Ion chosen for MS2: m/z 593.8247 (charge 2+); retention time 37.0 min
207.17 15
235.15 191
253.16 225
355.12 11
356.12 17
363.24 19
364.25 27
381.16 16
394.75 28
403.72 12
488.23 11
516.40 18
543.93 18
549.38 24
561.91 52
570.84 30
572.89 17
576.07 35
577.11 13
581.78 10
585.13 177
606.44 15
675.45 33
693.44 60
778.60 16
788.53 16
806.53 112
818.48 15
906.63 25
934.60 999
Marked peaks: 235.15 is y2-18, 253.16 is y2, 364.25 is y3-17, 549.38 is b3, 585.13 is parent-18^2, 606.44 is b4, 675.45 is b5-18, 693.44 is b5, 788.53 is b6-18, 806.53 is b6, 906.63 is a7, 934.60 is b7
Best candidate: [TMT6plex]-GYVGSIQPH, secure
Mods: a TMT 6/10/11-plex tag on the N-terminus
Error: +0.3 ppm
Intensity explained: 84%
From protein: Protein RRP5 homolog (PDCD11, Q14690)
Protein's organism: Homo sapiens
Precursor neutral mass: 1185.635 Da
Specificity: one end was not made by the enzyme
Residues whose order the peaks leave open: G1-V3, P8-H9

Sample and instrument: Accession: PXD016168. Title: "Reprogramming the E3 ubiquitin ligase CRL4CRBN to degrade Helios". This sample is of Homo sapiens origin. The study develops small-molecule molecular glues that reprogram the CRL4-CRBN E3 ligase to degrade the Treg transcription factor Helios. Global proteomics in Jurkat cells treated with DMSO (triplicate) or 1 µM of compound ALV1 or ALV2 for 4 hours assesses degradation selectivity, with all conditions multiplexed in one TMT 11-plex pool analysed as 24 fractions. Conditions of this sample: run type: fraction series; strain: Jurkat; material: cells; health: T-cell acute lymphoblastic leukemia cell line; time: 4 hours; tmt channels: vehicle (DMSO) x3, ALV1 1 µM, ALV2 1 µM; fraction: 12. Proteolysis was carried out with trypsin. The spectra come from Orbitrap Fusion Lumos, and fragmentation was by CID. Expect fragment mass errors of up to 0.5 m/z.